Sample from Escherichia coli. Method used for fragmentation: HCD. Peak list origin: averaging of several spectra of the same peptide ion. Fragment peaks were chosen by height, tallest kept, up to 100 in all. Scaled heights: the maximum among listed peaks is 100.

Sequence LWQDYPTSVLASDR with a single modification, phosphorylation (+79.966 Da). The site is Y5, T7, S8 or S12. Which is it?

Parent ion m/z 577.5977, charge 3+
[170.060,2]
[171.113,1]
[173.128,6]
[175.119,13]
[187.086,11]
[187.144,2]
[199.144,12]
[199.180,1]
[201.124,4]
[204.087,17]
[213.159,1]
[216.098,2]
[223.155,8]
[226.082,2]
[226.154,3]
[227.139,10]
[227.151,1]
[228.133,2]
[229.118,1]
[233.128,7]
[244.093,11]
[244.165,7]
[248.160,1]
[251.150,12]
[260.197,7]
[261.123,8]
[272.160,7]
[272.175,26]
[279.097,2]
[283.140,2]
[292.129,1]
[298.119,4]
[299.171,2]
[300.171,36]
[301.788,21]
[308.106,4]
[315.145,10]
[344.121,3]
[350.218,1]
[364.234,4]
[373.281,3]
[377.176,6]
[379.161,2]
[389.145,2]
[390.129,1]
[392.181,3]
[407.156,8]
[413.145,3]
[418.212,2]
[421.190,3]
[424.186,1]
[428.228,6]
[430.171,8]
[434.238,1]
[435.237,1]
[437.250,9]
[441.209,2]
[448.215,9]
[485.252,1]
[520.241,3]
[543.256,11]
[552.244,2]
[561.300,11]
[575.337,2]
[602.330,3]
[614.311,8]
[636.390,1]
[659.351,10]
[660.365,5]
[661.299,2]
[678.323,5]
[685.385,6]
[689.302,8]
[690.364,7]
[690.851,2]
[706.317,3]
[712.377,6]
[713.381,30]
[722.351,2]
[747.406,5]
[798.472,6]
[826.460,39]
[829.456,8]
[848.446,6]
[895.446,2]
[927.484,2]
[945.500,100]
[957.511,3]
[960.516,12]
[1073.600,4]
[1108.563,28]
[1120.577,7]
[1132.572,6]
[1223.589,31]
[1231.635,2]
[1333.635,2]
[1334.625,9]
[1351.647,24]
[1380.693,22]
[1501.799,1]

A modification at Y5 accounts for y8 at 848.446 and y9 at 945.500, whereas one at T7 does not. Evidence: y7 at 747.406, y8 at 848.446 and y9 at 945.500. Fits Y5. Does not fit S8. The ions y4 at 448.215, y5 at 561.300 and y9 at 945.500 fit Y5 and not S12. The modification sits at Y5, so the peptide is LWQDY[Phospho]PTSVLASDR.

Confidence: 0.95
Ions assigned: 175.119 (y1) | 216.098 (y4-17^2) | 272.160 (internal-LAS) | 272.175 (a2) | 300.171 (b2) | 377.176 (y3) | 428.228 (b3) | 430.171 (internal-WQD) | 448.215 (y4) | 543.256 (b4) | 561.300 (y5) | 660.365 (y6) | 747.406 (y7) | 848.446 (y8) | 927.484 (y9-18) | 945.500 (y9)